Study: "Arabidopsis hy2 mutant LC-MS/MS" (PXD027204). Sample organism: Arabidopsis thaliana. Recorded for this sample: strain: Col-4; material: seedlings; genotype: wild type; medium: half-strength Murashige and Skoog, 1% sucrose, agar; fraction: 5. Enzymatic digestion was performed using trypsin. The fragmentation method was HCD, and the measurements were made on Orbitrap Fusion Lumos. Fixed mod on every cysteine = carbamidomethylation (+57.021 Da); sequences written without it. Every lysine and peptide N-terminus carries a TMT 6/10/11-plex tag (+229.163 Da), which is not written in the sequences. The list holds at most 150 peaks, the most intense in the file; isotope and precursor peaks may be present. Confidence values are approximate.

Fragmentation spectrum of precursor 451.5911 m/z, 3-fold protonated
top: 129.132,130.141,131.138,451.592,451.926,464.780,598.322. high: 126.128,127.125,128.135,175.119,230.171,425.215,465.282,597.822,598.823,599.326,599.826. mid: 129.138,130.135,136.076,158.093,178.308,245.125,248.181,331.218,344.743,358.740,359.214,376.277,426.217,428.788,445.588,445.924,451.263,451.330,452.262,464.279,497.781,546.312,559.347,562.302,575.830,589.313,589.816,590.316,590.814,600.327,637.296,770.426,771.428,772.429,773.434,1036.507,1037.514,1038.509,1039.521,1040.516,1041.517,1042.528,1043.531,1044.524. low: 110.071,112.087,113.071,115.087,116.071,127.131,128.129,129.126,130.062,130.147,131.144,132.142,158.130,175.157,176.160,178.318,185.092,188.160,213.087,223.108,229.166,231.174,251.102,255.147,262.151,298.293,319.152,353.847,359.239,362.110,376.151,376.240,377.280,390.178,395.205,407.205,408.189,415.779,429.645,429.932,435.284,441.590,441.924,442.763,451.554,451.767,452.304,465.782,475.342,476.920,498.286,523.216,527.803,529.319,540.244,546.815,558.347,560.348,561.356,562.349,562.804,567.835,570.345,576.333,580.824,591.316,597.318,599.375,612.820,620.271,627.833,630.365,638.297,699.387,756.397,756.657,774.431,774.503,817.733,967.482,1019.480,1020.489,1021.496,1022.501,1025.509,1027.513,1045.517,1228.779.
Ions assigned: Imm-R-NH3 (112.09) | reporter ion (126.13) | reporter ion (127.13) | reporter ion (127.13) | reporter ion (128.13) | reporter ion (128.14) | reporter ion (129.13) | reporter ion (129.13) | reporter ion (129.14) | reporter ion (130.14) | reporter ion (130.14) | reporter ion (130.15) | reporter ion (131.14) | reporter ion (131.14) | reporter ion M+1 (132.14) | Imm-Y (136.08) | y1-NH3 (158.09) | y1 (175.12) | internal PD-CO (185.09) | internal PD (213.09) | internal YS-CO (223.11) | cleaved tag (230.17) | cleaved tag M+1 (231.17) | y2-NH3 (245.13) | internal YS (251.10) | y2 (262.15) | y5²⁺ (319.15) | a1 (331.22) | b2²⁺ (358.74) | b1 (359.21) | b2²⁺ M+1 (359.24) | internal PDY (376.15) | y3-H2O (407.21) | y3-NH3 (408.19) | y3 (425.22) | y3 M+1 (426.22) | p-H2O³⁺ (445.59) | p-H2O³⁺ M+1 (445.92) | p³⁺ (451.59) | p³⁺ M+1 (451.93) | p³⁺ M+2 (452.26) | b4²⁺ (464.78) | b4²⁺ M+1 (465.28) | b4²⁺ M+2 (465.78) | y6²⁺ (497.78) | y6²⁺ M+1 (498.29) | y4-NH3 (523.22) | y4 (540.24) | b5²⁺ (546.31) | b5²⁺ M+1 (546.82) | internal KPD (570.35) | b6-H2O²⁺ (580.82) | y5-NH3 (620.27) | y5 (637.30) | y5 M+1 (638.30)
Sequence: EKPDYSR [secure]
Calculated monoisotopic mass: 1351.7502 Da
Neutral mass: 1351.751 Da
Order not shown by the fragments: none